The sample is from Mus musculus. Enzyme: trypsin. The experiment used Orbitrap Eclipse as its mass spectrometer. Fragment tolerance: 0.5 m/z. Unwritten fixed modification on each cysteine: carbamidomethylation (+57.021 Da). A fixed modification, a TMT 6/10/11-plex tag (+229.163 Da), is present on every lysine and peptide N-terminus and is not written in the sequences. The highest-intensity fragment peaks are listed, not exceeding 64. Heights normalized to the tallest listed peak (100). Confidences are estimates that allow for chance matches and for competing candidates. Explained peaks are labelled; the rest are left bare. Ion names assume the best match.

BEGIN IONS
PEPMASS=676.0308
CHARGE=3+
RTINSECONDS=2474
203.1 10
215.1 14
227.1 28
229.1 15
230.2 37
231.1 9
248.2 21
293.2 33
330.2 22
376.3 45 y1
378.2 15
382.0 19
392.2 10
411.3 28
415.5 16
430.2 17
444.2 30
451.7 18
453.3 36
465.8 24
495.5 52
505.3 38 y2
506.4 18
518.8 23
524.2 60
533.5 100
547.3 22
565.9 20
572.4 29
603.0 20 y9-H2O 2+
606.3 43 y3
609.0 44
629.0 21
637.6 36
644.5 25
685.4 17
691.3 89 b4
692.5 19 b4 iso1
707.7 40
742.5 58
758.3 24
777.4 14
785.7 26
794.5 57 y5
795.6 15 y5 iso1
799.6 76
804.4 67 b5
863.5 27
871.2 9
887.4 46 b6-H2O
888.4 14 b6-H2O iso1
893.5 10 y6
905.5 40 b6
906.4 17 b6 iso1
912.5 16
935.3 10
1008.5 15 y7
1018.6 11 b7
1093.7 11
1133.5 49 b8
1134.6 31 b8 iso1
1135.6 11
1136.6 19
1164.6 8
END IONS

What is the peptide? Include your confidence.
CVSDLTLDVSTTEK 99%

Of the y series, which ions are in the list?
y1, y2, y3, y5, y6 and y7.

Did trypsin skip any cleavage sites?
No missed cleavages.